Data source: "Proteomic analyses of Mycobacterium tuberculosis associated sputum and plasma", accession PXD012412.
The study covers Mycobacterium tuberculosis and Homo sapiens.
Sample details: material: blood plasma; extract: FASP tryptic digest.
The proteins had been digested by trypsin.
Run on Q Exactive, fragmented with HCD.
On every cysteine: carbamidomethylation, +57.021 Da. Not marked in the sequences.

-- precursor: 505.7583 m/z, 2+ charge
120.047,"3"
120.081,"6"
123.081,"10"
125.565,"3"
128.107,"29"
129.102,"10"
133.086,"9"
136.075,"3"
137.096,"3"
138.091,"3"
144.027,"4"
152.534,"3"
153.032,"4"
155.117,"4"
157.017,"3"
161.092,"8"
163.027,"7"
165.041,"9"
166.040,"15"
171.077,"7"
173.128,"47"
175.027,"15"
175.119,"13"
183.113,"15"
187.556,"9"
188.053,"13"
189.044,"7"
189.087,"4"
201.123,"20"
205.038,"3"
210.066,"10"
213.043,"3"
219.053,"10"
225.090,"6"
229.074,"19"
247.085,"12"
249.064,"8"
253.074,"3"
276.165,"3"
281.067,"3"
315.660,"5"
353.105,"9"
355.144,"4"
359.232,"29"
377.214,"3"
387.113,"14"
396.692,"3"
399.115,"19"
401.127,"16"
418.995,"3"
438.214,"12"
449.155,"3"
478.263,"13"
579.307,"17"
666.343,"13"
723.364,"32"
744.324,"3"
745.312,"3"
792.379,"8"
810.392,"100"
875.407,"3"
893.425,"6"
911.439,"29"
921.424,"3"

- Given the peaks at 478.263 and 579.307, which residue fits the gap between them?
  That is a gap of 101.044, so it matches threonine (T) (residue mass 101.048).

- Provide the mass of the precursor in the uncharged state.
  The value is 1009.502 Da, the product of (m/z − 1.00728) and 2.

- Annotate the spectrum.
  175.12 (y1), 276.17 (y2), 377.21 (y3), 478.26 (y4), 579.31 (y5), 666.34 (y6), 723.36 (y7), 810.39 (y8), 911.44 (y9), 201.12 (b2), 792.38 (y8-H2O), 396.69 (y8-H2O++), 893.43 (y9-H2O), 183.11 (b2-H2O), 173.13 (a2), 161.09 (int(TS-CO)), 171.08 (int(TS-H2O)), 189.09 (int(TS))

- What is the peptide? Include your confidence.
  VTSGSTTTTR
ID confidence: almost certain, 99%
Competing matches: none close

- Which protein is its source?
  Fibrinogen alpha chain (FGA, P02671, Homo sapiens), residues 449 to 458.